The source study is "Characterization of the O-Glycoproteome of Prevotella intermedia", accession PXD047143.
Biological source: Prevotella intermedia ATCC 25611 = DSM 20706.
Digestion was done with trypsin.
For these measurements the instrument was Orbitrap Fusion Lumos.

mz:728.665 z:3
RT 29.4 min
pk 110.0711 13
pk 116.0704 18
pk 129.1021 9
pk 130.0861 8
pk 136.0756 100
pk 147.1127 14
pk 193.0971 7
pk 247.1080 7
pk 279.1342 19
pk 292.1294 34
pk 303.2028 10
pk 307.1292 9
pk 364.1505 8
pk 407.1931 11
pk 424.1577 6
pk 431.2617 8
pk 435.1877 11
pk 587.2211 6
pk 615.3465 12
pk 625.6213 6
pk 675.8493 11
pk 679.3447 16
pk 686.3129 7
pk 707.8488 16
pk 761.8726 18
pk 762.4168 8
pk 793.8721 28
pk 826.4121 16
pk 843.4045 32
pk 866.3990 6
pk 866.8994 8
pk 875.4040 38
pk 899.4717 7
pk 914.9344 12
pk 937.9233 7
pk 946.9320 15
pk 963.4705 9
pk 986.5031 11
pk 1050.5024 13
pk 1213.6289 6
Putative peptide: AGYE[Methyl]YGDHNLSHFTM[Oxidation]GAGVK
Certainty: 90%
Alternatives: none
Modifications: methylation on E4 and oxidation on M15
Matched intensity: 92%
Bond coverage: 11 of 19
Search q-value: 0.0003
Observed mass: 2182.973 Da
Ions assigned: 110.0711 imm. H; 129.1021 y(1)-H2O; 130.0861 y(1)-NH3; 136.0756 imm. Y; 147.1127 y(1); 279.1342 int YE[Methyl]-CO; 292.1294 b(3); 303.2028 y(3); 307.1292 int YE[Methyl]; 364.1505 int GYE[Methyl]; 407.1931 a(4); 424.1577 int GDHN; 431.2617 y(5); 435.1877 b(4); 615.3465 y(7)-CH4SO; 675.8493 y(13)-CH4SO++; 679.3447 y(7); 707.8488 y(13)++; 761.8726 y(15)-CH4SO++; 762.4168 y(8)-CH4SO; 793.8721 y(15)++; 826.4121 y(8); 843.4045 y(16)-CH4SO++; 866.3990 y(16)-H2O++; 866.8994 y(16)-H2O++ M+1; 875.4040 y(16)++; 899.4717 y(9)-CH4SO; 914.9344 y(17)-CH4SO++; 937.9233 y(17)-H2O++; 946.9320 y(17)++; 963.4705 y(9); 986.5031 y(10)-CH4SO; 1050.5024 y(10); 1213.6289 y(12)-CH4SO